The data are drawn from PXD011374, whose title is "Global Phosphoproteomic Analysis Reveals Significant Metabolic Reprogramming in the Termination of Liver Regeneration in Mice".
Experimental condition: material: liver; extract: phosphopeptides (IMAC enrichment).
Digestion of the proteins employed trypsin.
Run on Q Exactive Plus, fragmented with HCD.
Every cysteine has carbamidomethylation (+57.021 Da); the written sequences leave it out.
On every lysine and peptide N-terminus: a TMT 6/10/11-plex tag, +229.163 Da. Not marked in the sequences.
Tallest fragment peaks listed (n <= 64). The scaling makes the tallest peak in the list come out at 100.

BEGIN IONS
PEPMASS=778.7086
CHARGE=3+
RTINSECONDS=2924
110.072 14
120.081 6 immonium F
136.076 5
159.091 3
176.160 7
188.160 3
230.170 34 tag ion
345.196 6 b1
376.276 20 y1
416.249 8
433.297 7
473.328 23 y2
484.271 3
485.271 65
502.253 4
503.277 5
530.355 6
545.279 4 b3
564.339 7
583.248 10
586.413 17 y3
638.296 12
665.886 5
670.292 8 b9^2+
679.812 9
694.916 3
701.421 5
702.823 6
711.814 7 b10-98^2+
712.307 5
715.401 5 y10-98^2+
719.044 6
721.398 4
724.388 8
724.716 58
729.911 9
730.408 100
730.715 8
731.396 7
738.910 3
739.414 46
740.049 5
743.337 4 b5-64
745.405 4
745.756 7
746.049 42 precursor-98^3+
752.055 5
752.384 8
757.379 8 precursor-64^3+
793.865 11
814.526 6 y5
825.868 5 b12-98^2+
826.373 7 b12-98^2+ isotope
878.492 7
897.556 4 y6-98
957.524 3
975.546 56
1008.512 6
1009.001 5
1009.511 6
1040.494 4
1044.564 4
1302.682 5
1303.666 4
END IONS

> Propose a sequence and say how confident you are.
DAEM[Oxidation]DRNFDT[Phospho]LDLPK
Confidence in the match: 99%
Other contenders: none found

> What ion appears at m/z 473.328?
m/z 473.328, ion y2, the last 2 residues (PK), charge 1+.

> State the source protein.
Splicing regulator ARVCF (Arvcf, P98203), residues 634 to 648.

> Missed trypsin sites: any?
1 found, after R6.

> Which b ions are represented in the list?
b1, b3 and b9.